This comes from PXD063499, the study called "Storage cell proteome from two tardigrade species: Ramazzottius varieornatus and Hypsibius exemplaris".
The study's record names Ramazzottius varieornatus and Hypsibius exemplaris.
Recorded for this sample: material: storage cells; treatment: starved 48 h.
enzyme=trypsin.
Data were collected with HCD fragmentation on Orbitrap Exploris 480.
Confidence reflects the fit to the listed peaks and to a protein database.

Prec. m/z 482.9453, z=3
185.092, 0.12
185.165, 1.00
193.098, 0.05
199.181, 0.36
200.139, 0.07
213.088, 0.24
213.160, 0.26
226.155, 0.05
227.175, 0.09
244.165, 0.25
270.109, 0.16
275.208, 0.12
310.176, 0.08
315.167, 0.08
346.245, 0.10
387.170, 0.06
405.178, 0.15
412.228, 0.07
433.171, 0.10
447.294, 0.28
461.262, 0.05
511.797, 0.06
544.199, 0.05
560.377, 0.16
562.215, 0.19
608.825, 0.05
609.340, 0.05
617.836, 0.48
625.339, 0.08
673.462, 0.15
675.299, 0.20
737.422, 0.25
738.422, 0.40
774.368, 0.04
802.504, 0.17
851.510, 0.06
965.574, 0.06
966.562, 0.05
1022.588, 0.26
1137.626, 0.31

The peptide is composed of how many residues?
Its length is 13 residues.

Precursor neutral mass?
Result 1445.814 Da; calc: (m/z − 1.00728) × 3.

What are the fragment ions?
185.165: a2, 617.836: y11²⁺, 199.181: LL-CO internal, 1137.626: y10, 447.294: y4, 213.160: b2, 1022.588: y9, 213.088: PD internal, 675.299: PDGYEL internal, 562.215: PDGYE internal, 802.504: y7, 560.377: y5, 270.109: PDG internal, 673.462: y6, 185.092: PD-CO internal, 275.208: y2, 346.245: y3, 433.171: PDGY internal, 227.175: LL internal, 200.139: AK internal, 412.228: y11³⁺, 511.797: y9²⁺, 965.574: y8, 774.368: b7

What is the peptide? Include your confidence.
VLPDGYELLTAKK
Probability: 99%